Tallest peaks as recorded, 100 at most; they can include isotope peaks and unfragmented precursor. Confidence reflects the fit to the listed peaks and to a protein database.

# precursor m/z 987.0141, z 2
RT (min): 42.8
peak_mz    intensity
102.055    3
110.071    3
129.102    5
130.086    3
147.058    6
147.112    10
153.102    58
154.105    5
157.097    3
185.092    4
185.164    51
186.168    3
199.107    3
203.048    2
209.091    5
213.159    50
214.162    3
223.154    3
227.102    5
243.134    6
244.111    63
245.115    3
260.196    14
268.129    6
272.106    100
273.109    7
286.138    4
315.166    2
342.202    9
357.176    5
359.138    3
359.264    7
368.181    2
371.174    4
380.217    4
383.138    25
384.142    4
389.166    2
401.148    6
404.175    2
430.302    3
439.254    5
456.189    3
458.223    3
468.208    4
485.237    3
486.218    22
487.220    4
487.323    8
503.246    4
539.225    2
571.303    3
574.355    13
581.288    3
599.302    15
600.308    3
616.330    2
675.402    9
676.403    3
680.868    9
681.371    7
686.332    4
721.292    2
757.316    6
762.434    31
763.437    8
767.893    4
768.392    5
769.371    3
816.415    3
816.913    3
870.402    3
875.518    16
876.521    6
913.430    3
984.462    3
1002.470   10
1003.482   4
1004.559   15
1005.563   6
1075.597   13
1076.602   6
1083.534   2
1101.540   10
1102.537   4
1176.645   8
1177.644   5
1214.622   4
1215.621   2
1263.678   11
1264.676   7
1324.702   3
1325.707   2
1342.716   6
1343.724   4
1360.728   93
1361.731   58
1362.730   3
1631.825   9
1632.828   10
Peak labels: y1 +K 147.112, y2 +L 260.196, y3 +V 359.264, y4 +A 430.302, y5 +G 487.323, y6 +S 574.355, y7 +T 675.402, y8 +S 762.434, y9 +I 875.518, y10 +E 1004.559, y11 +A 1075.597, y12 +T 1176.645, y13 +S 1263.678, y14 +P 1360.728, y14^2 680.868, y1-H2O 129.102, y1-NH3 130.086, y14-H2O 1342.716, internal PST-H2O 268.129, internal PST 286.138, internal SGAV 315.166, internal PSTA 357.176, internal STAE 389.166, internal PSTAE 486.218, internal PSTAEI 599.302, Imm-E 102.055, internal PSTAE M+1 487.220, internal PSTAEI M+1 600.308, y7 M+1 676.403, y14^2 M+1 681.371, y8 M+1 763.437, y9 M+1 876.521, y10 M+1 1005.563, y11 M+1 1076.602, y12 M+1 1177.644, y13 M+1 1264.676, y14-H2O M+1 1343.724, y14 M+1 1361.731, y14 M+2 1362.730
Best candidate: [+43.0058]-VLEPMPSTAEISTSGAVLK
Confidence: 99%
Chemical formula: C85H145N21O30S; Calculated monoisotopic mass: 1972.0187 Da; Matched intensity: 44%; Protein's organism: Homo sapiens; Residues the ladder does not order: V1-M5

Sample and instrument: Sample organism: Homo sapiens. Recorded for this sample: clinical group: histologically normal; time: fetal; material: brain; extract: SDS-PAGE gel protein fractionation; method: gel fractionation, LTQ Orbitrap Velos; fraction: 07. Proteins were subjected to digestion with trypsin. These are HCD spectra.